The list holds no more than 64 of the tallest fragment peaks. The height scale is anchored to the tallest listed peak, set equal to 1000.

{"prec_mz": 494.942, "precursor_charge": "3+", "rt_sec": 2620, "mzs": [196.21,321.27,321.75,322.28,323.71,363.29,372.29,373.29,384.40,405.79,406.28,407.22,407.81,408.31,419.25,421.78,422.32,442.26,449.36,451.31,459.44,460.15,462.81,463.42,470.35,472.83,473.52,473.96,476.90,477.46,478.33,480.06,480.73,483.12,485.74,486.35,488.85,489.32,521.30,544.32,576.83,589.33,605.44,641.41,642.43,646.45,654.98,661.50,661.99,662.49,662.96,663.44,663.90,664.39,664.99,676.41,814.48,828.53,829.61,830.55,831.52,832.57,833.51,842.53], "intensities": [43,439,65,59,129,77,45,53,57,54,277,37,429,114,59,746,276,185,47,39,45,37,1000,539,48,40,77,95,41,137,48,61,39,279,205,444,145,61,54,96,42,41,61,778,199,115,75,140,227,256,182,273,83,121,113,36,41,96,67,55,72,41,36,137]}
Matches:
* [TMTpro]-HFGPVPPSQGR	99%
Formula: C61[13C]7H104N18[15N]2O17
Matched intensity: 31%
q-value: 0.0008
Source protein: Constitutive coactivator of PPAR-gamma-like protein 1 (FAM120A, Q9NZB2)
Position in protein: 874-884
Annotation: y6 at 641.41; b5²⁺ at 421.78; y6²⁺ at 321.27; y6 iso1 at 642.43; b1 at 442.26; b5 at 842.53; b3²⁺ at 323.71; b3 at 646.45; y5 at 544.32; b10²⁺ at 654.98; y8²⁺ at 419.25; y10²⁺ at 521.30; b6²⁺ at 470.35; b2 at 589.33

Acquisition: Derived from Homo sapiens. Sample details: material: cultured cells; extract: OOPS interface (RNA-bound proteins); mixed conditions: mesothelioma patient-derived cell lines 7T, 8T, 13T and healthy primary control cells. Proteins were cut into peptides with trypsin. Mass spectrometer: Orbitrap Fusion Lumos. Fragmentation method: CID. Fragment m/z values are accurate only to about 0.5.